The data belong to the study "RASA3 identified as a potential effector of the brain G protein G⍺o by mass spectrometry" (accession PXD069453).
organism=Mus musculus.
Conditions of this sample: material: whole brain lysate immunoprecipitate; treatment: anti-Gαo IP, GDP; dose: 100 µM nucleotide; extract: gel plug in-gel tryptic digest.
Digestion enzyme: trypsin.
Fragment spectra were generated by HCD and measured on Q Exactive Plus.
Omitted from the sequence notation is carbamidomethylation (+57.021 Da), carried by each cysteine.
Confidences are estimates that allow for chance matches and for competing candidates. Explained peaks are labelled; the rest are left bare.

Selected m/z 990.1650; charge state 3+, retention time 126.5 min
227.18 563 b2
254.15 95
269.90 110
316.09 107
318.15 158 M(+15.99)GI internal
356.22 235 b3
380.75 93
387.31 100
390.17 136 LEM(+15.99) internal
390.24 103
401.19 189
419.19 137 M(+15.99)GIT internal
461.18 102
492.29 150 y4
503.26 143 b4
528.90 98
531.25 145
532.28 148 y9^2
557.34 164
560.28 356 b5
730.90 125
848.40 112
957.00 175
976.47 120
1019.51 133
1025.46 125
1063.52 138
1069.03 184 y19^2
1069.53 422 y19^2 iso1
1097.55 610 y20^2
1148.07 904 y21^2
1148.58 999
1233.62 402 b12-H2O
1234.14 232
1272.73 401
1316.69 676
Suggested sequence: ILEM(+15.99)GITGPEGHALSRPEELEAEAVFR as its M+1 isotope, doubtful
Measured neutral mass: 2967.473 Da (M+1 peak)